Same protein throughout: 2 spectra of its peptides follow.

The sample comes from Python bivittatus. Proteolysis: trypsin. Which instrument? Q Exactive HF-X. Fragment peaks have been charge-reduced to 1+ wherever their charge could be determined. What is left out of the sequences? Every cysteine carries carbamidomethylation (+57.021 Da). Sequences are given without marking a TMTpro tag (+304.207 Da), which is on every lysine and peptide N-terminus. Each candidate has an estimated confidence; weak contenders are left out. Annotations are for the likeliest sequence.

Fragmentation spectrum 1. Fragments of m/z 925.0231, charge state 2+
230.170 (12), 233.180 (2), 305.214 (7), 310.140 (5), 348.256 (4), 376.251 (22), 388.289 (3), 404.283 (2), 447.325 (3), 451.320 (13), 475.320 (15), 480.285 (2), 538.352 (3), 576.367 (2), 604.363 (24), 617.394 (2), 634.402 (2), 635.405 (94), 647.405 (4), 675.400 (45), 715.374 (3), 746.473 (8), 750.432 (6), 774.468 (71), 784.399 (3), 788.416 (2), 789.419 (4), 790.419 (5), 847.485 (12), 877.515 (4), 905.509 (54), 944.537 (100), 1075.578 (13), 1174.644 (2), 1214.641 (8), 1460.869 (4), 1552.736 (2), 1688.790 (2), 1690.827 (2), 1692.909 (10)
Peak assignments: y1 = 451.320; y2 = 538.352; y3 = 635.405; y4 = 750.432; y5 = 847.485; y6 = 944.537; y7 = 1075.578; y8 = 1174.644; b1 = 376.251; b2 = 475.320; b3 = 604.363; b4 = 675.400; b5 = 774.468; b6 = 905.509; b9 = 1214.641; y3-18 = 617.394; a1 = 348.256; a2 = 447.325; a3 = 576.367; a4 = 647.405; a5 = 746.473; a6 = 877.515; internal-PPD = 310.140; tag ion = 305.214
Call: AVEAVMPPDPSK
Certainty: firm, 99%

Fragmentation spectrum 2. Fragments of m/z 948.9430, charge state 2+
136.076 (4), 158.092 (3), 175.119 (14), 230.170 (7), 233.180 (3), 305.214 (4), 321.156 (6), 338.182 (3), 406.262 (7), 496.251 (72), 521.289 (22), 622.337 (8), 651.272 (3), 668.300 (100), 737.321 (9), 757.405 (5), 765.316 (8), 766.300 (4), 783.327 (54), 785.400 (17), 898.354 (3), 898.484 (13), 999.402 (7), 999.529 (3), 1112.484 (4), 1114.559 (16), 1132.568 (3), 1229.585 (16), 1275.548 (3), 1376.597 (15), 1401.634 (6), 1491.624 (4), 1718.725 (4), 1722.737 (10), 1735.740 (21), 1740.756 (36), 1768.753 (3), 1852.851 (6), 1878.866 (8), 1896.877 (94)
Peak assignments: y1 = 175.119; y2 = 338.182; y4 = 496.251; y6 = 668.300; y7 = 783.327; y8 = 898.354; y9 = 999.402; y10 = 1112.484; y11 = 1275.548; y12 = 1376.597; y13 = 1491.624; b1 = 406.262; b2 = 521.289; b3 = 622.337; b4 = 785.400; b5 = 898.484; b6 = 999.529; b7 = 1114.559; b8 = 1229.585; b10 = 1401.634; y1-17 = 158.092; y2-17 = 321.156; y6-17 = 651.272; y7-18 = 765.316; y7-17 = 766.300; a4 = 757.405; prec = 1896.877; immonium Y = 136.076; tag ion = 305.214
Call: TDTYITDN(+0.98)GDGTYR
Certainty: firm, 99%

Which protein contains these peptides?
Filamin-C (FLNC, A0A9F5IMK9).